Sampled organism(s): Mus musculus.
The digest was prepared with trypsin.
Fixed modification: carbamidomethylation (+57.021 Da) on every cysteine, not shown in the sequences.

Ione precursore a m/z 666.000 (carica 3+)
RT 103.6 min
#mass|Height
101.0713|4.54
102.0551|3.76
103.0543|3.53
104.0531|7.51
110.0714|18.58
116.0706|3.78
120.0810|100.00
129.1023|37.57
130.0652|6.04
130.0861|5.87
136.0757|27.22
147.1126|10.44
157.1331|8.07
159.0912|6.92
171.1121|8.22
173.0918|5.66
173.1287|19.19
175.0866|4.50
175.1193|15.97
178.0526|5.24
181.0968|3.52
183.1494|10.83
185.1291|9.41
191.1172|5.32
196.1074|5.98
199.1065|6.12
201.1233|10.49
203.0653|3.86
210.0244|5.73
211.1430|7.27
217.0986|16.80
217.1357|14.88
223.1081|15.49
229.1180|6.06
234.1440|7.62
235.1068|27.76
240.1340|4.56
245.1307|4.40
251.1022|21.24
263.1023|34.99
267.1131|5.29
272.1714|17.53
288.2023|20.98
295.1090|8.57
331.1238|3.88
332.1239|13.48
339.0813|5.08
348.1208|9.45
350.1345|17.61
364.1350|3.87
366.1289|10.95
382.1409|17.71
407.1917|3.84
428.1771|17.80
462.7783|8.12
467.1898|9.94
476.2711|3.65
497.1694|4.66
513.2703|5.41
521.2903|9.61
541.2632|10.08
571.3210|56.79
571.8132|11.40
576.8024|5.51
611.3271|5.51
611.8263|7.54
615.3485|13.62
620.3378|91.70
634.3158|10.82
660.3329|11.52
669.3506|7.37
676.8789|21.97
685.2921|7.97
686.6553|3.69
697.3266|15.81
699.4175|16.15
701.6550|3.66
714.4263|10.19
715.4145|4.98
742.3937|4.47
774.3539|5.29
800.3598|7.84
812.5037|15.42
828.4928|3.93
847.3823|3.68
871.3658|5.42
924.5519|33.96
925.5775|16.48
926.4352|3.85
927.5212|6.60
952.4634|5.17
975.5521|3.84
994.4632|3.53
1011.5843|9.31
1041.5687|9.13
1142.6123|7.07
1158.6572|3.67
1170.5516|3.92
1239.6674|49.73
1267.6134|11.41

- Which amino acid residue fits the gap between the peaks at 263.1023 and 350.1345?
  Delta = 87.0322; match: serine (S) (residue mass 87.0320).

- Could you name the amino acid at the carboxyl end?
  Arginine, written R.

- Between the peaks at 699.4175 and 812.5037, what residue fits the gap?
  The gap amounts to 113.0862; the matching residue is leucine or isoleucine (L/I) at residue mass 113.0841.

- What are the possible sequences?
  FDSYMIPTNDLKPGELR (high, 99%)

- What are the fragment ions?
  120.0810 -> imm. F | 620.3378 -> y(11)++ | 571.3210 -> y(5) | 1239.6674 -> y(11) | 263.1023 -> b(2) | 235.1068 -> a(2) | 136.0757 -> imm. Y | 676.8789 -> y(12)++ | 251.1022 -> internal SY | 288.2023 -> y(2) | 428.1771 -> internal PTND | 382.1409 -> internal SYM | 350.1345 -> b(3) | 699.4175 -> y(6) | 175.1193 -> y(1) | 223.1081 -> internal SY-CO | 812.5037 -> y(7) | 217.1357 -> internal MI-CO | 332.1239 -> b(3)-H2O | 660.3329 -> precursor-NH3+++ | 571.8132 -> y(10)++ | 366.1289 -> internal DSY | 183.1494 -> internal IP-CO | 201.1233 -> internal DL-CO | 541.2632 -> internal PTNDL | 521.2903 -> y(9)++ | 348.1208 -> internal DSY-H2O | 1041.5687 -> y(9) | 295.1090 -> internal YM | 171.1121 -> internal PT-CO | 611.8263 -> y(11)-NH3++ | 104.0531 -> imm. M | 211.1430 -> internal IP | 1142.6123 -> y(10) | 927.5212 -> y(8) | 199.1065 -> internal PT | 229.1180 -> internal DL | 611.3271 -> y(11)-H2O++ | 497.1694 -> internal DSYM | 742.3937 -> y(13)++ | 245.1307 -> internal MI | 331.1238 -> internal TND | 364.1350 -> internal SYM-H2O | 203.0653 -> internal DS | 102.0551 -> imm. E | 181.0968 -> internal PT-H2O

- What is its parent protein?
  Cytochrome c oxidase subunit 2 (Mtco2, P00405), residues 118 to 134 (not unique: other genes encoding it, 1).

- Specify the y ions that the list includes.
  y1, y2, y5, y6, y7, y8, y9, y10, y11, y12 and y13.

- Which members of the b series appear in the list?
  b2 and b3.

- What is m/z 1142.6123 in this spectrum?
  Identity of m/z 1142.6123: y(10) - the last 10 residues (TNDLKPGELR), charge 1+.